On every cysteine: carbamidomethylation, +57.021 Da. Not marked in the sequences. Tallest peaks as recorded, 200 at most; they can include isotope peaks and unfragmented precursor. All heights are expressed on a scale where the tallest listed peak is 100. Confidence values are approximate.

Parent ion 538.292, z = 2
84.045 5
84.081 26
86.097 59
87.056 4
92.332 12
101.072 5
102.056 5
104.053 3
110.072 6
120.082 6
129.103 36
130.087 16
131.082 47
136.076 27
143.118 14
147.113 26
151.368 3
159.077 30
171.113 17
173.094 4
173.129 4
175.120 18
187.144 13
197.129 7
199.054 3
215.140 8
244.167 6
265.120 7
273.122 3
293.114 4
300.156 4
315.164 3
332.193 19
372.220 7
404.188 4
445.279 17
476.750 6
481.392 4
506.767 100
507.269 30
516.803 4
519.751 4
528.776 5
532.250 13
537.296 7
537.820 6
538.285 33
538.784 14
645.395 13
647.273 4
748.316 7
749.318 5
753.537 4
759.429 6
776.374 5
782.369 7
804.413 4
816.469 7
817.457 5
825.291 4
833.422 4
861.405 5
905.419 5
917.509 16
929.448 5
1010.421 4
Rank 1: SATGNSILGQK
Posterior probability: 99%
Alternatives: none close
Modifications: none; Elemental formula: C44H78N14O17; Theoretical neutral mass: 1074.5669 Da; Intensity explained: 40%; Cleavages seen: 5 of 10; Taxon: Mus musculus; Observed mass: 1074.569 Da
Peaks accounted for:
- immonium Q-NH3, 84.045
- immonium K-NH3, 84.081
- immonium L/I, 86.097
- immonium N, 87.056
- immonium Q, 101.072
- y1-H2O, 129.103
- y1-NH3, 130.087
- a2, 131.082
- y1, 147.113
- b2, 159.077
- int. TGN, 273.122
- y3-NH3, 315.164
- y3, 332.193
- y4, 445.279
- y6, 645.395
- y9, 917.509

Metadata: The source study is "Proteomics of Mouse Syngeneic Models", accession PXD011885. This one is from Mus musculus. The sample: strain: A20; tumor type: B cell lymphoma; extract: membrane-enriched fraction. Protein digestion was performed with trypsin. Recorded with HCD fragmentation (instrument: Q Exactive).